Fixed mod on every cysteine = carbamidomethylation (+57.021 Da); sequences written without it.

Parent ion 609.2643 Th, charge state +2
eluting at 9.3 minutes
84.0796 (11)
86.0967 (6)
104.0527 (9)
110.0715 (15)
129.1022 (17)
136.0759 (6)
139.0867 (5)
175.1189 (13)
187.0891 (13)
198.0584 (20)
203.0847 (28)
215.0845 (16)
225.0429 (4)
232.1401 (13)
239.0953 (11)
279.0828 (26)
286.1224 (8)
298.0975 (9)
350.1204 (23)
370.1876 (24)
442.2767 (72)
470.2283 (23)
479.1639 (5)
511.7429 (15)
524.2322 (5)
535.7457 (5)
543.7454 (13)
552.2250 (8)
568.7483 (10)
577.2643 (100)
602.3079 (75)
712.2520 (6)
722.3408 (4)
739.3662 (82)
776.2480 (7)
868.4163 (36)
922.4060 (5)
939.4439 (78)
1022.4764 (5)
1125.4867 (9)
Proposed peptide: M[Oxidation]MAEHCPLGR
Certainty: 55%
Could also be: MM[Oxidation]AEHCPLGR (confidence 45%)
Measured neutral mass: 1216.514 Da
Fragment ions for the leading candidate: imm. L/I at 86.0967 | imm. M at 104.0527 | imm. H at 110.0715 | y1 at 175.1189 | internal-MA at 203.0847 | b2-CH4SO at 215.0845 | y2 at 232.1401 | b2 at 279.0828 | b3-CH4SO at 286.1224 | internal-HC at 298.0975 | b3 at 350.1204 | y6^2 at 370.1876 | y4 at 442.2767 | y8^2 at 470.2283 | b4 at 479.1639 | y9^2 at 535.7457 | b5-CH4SO at 552.2250 | precursor-CH4SO^2 at 577.2643 | y5 at 602.3079 | b6-CH4SO at 712.2520 | y6-NH3 at 722.3408 | y6 at 739.3662 | b6 at 776.2480 | y7 at 868.4163 | y8 at 939.4439

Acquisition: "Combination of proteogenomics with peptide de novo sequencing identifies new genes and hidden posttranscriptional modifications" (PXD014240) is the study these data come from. Sample source (organism): Sordaria macrospora. Conditions of this sample: strain: R19027 (wild type); genotype: wild type; genome: PRJNA391581; material: mycelium; time: 7 days; medium: BMM liquid medium; method: trypsin digestion, pH 8. Digested with trypsin.